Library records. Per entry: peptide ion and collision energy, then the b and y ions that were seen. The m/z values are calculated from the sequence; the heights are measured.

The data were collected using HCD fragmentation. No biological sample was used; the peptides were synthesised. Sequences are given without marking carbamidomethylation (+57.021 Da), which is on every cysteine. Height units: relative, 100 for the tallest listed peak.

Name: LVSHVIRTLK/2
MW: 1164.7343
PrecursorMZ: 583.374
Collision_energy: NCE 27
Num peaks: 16
147.113 38 y1
213.160 10 b2
433.782 25 y7 2+
437.251 9 b4
453.780 13 b8 2+
477.298 100 y8 2+
510.322 18 b9 2+
517.346 9 y4
526.832 10 y9 2+
536.319 13 b5
630.430 23 y5
649.403 4 b6
729.498 26 y6
866.557 5 y7
953.589 30 y8
1019.636 5 b9

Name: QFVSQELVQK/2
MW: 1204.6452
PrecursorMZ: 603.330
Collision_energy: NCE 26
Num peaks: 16
147.113 18 y1
275.171 22 y2
276.134 26 b2
372.716 1 y6 2+
374.240 18 y3
375.203 13 b3
416.232 13 y7 2+
462.235 1 b4
465.766 7 y8 2+
487.324 16 y4
616.366 29 y5
744.425 19 y6
831.457 100 y7
930.525 59 y8
1059.547 1 b9
1077.594 6 y9

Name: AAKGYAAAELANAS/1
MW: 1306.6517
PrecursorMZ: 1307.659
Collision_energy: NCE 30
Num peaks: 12
143.081 5 b2
271.176 9 b3
328.198 12 b4
491.261 67 b5
562.298 100 b6
633.336 76 b7
704.373 63 b8
833.415 76 b9
946.499 80 b10
1017.536 57 b11
1131.579 40 b12
1202.616 40 b13

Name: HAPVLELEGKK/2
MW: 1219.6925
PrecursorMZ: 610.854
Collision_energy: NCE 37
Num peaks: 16
147.113 11 y1
209.103 100 b2
275.208 3 y2
332.229 8 y3
405.224 1 b4
461.272 8 y4
506.806 1 y9 2+
518.309 1 b5
574.356 8 y5
647.351 4 b6
703.398 5 y6
760.435 2 b7
816.483 10 y7
915.551 4 y8
1012.604 51 y9
1083.641 6 y10

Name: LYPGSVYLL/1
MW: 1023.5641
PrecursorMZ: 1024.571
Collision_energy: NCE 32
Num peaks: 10
245.186 6 y2
277.155 33 b2
408.249 8 y3
431.229 9 b4
518.261 9 b5
617.329 72 b6
748.424 100 y7
780.393 14 b7
893.477 5 b8
911.487 7 y8

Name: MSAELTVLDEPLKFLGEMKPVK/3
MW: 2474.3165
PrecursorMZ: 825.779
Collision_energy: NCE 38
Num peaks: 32
147.113 24 y1
219.080 27 b2
246.181 10 y2
290.117 20 b3
343.234 100 y3
419.159 22 b4
471.329 10 y4
532.244 1 b5
588.844 3 y10 2+
602.369 9 y5
633.291 2 b6
693.913 11 y12 2+
714.376 2 b13 2+
731.412 4 y6
758.434 5 y13 2+
788.433 20 y7
815.947 6 y14 2+
844.452 2 b15 2+
872.489 14 y15 2+
901.518 12 y8
922.023 7 y16 2+
972.547 11 y17 2+
1029.089 5 y18 2+
1048.586 17 y9
1093.611 3 y19 2+
1129.129 3 y20 2+
1172.645 2 y21 2+
1176.681 6 y10
1386.818 19 y12
1515.860 4 y13
1630.887 7 y14
1743.971 4 y15